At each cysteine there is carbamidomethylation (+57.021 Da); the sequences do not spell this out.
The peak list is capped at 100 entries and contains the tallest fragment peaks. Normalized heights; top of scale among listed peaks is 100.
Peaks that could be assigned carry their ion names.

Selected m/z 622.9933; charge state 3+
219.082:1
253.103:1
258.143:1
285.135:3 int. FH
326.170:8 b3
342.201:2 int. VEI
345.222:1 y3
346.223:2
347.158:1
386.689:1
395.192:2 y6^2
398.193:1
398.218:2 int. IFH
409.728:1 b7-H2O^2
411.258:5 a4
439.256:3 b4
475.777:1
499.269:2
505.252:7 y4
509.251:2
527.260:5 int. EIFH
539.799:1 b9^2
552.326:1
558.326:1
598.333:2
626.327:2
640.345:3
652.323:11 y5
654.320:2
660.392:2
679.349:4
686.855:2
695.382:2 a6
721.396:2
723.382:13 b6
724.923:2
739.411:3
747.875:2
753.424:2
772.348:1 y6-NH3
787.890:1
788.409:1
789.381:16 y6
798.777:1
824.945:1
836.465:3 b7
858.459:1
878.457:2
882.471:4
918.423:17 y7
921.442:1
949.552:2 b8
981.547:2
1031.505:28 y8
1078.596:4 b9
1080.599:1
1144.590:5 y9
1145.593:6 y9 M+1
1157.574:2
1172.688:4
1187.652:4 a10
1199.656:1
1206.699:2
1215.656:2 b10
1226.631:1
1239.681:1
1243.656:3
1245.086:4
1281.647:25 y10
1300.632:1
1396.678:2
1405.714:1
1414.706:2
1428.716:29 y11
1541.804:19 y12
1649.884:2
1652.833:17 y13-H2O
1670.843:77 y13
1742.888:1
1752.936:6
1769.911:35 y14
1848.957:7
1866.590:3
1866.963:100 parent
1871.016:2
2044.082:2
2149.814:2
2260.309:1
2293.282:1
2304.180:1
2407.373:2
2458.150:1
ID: PVEIFHIIEHFCLGR (0.90)
Modifications: only the fixed ones | Precursor mass error: -1.6 ppm | Explained intensity: 80% | Backbone bonds with an ion: 12 of 14 | Observed mass: 1865.958 Da | Order taken from the database: L13-R15

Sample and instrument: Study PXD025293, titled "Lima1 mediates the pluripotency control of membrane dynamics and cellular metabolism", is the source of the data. The sample comes from Mus musculus. Sample conditions: treatment: proximity-dependent biotinylation of Lima1 interactors; extract: anti-biotin antibody enrichment of biotinylated peptides. Peptides were produced with trypsin as the protease. Recorded on timsTOF Pro. Note that fragments of known charge are reported as if singly charged.